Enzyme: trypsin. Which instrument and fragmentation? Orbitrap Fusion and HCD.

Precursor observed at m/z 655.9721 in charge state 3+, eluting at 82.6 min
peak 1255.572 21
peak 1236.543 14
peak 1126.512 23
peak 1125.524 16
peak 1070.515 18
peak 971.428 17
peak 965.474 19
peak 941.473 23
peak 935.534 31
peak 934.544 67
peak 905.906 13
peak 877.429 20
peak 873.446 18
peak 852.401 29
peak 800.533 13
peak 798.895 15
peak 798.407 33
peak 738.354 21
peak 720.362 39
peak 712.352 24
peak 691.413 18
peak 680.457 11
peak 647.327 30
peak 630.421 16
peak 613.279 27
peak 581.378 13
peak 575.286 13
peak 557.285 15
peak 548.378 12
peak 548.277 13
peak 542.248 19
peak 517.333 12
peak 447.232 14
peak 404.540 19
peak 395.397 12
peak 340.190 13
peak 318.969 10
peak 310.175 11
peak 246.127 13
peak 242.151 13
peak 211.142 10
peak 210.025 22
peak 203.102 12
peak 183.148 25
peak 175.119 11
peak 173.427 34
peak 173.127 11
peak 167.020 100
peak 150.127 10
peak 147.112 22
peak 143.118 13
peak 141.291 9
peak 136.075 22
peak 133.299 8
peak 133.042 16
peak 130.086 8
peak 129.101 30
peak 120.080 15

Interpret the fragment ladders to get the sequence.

With m/z 655.9721 and charge 3+, the precursor has a neutral mass of 1964.894 Da.

Take water plus a proton (19.018) as the start and read the y series from the C-terminus:
y1 147.112: +128.094 = K
y2 310.175: +163.063 = Y
y3 447.232: +137.057 = H
y4 575.286: +128.054 = Q
y5 738.354: +163.068 = Y
y6 852.401: +114.047 = N
y7 965.474: +113.073 = L/I
y8 1125.524: +160.050 = C(+57.02)
Going from the last y ion to the whole peptide (MH+): 840.38 = an open gap

b ladder (N-terminus first), start = proton (1.007):
b2 211.142: +210.135 = perhaps L/I + P (order unknown)
b3 340.190: +129.048 = E
b5 542.248: +202.058 = perhaps A + M, or D + S (order unknown)
b6 613.279: +71.031 = A
b7 712.352: +99.073 = V

The complement of y 1125.524 lies 129.03 from b 712.352: E

Together the steps give {210.135}E{202.058}AVEC(cam)LNYQHYK, with each open stretch written as its mass. L = Leu or Ile.

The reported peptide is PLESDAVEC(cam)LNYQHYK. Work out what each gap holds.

Gap 210.135 -> PL (210.137)
Gap 202.058 -> SD (202.059)
Calculated mass 1964.894 Da; observed 1964.894 Da.

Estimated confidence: 0.99
Peak assignments: 147.112 y1; 310.175 y2; 447.232 y3; 575.286 y4; 738.354 y5; 852.401 y6; 965.474 y7; 1125.524 y8; 211.142 b2; 340.190 b3; 542.248 b5; 613.279 b6; 712.352 b7; 129.101 y1-H2O; 130.086 y1-NH3; 557.285 y4-H2O; 1236.543 y9-H2O; 183.148 a2; 133.042 C(cam) immonium; 136.075 Y immonium